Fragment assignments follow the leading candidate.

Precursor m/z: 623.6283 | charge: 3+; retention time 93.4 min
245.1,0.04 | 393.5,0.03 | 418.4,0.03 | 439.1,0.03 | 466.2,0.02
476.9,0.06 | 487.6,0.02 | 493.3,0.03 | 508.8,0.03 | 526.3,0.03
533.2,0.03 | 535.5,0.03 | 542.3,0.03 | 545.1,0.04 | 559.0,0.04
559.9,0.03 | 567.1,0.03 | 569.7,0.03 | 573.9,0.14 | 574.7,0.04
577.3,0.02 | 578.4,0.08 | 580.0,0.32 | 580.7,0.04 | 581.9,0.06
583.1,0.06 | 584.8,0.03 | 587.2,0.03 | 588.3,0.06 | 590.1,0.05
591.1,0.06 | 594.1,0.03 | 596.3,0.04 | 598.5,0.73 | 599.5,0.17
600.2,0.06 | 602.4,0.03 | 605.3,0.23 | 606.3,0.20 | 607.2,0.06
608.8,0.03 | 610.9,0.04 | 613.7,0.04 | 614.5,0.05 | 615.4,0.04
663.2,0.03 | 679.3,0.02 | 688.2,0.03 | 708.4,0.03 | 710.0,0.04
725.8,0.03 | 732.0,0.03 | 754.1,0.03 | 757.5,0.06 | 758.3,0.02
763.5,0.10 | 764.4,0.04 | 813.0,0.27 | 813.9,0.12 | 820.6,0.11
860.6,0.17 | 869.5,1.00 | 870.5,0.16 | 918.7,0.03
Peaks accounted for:
245.1 → y2
614.5 → b11-H3PO4++
813.0 → b14++
820.6 → y7 or b15-H3PO4++
860.6 → b15-H2O++
869.5 → b15++
Proposed peptide: RES(ph)PESEGPIYEGLIL 0.55; or RESPES(ph)EGPIYEGLIL 0.35
Localization is not certain.

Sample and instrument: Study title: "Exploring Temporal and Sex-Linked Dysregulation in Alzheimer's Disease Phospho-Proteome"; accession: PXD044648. The sample was taken from Mus musculus. Experimental condition: material: hippocampus; time: 9 months of age; extract: TiO2-enriched phosphopeptides. Proteins were cut into peptides with trypsin. The peptide ions were fragmented by CID; the mass spectrometer was LTQ Orbitrap Elite. Fragment masses are of low resolution, good to about 0.5 m/z.